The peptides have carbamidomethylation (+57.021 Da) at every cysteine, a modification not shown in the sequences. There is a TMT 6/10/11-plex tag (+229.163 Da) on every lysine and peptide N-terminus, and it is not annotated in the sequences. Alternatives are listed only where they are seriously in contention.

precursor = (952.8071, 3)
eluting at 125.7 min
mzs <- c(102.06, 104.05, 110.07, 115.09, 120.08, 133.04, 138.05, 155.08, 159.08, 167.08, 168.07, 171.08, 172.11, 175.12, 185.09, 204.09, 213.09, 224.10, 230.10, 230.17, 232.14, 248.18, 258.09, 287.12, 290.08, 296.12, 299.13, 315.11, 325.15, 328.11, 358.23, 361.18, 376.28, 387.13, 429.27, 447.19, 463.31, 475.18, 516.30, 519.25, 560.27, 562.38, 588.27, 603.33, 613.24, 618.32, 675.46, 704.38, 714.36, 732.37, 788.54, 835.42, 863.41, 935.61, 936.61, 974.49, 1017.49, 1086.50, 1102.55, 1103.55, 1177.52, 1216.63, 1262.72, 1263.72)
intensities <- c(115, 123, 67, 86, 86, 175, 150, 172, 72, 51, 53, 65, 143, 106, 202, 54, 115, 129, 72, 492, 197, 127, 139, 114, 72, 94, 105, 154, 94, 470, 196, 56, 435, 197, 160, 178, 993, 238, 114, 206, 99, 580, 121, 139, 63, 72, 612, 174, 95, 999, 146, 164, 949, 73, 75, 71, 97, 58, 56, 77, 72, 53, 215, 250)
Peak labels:
376.28	y1 +K
463.31	y2 +S
562.38	y3 +V
675.46	y4 +L
788.54	y5 +I
935.61	y6 +F
1262.72	y9 +PDD
358.23	b1 +Q
429.27	b2 +A
516.30	b3 +S
603.33	b4 +S
732.37	b5 +E
863.41	b6 +M
1017.49	b8 +PG
1177.52	b9 +C
714.36	b5-18
704.38	a5
835.42	a6
155.08	internal PG
159.08	internal AS
185.09	internal PD-28
213.09	internal PD
315.11	internal PGC
328.11	internal PDD
475.18	internal PDDF
588.27	internal PDDFI
102.06	imm(E)
104.05	imm(M)
120.08	imm(F)
133.04	imm(C(cam))
230.17	intact tag
936.61	y6+i
1263.72	y9+i
Rank 1: QASSEMPGCTGGTTPDDFILVSK (99%)
Elemental formula: C116[13C]8H200N28[15N]2O42S2; Precursor mass error: -3.2 ppm; Protein: TBC1 domain family member 5 (Tbc1d5, Q80XQ2); Residues: 716-738; Protein's organism: Mus musculus; Order taken from the database: P7-G8, T10-T14, P15-D17

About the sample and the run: Derived from Mus musculus. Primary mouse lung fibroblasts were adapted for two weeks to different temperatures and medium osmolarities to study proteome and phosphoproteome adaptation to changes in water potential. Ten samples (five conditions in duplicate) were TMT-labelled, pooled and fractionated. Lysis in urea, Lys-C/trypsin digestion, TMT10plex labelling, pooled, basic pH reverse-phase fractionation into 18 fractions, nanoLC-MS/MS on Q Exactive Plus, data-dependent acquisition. The proteins underwent trypsin digestion. Precursor fragmentation: HCD.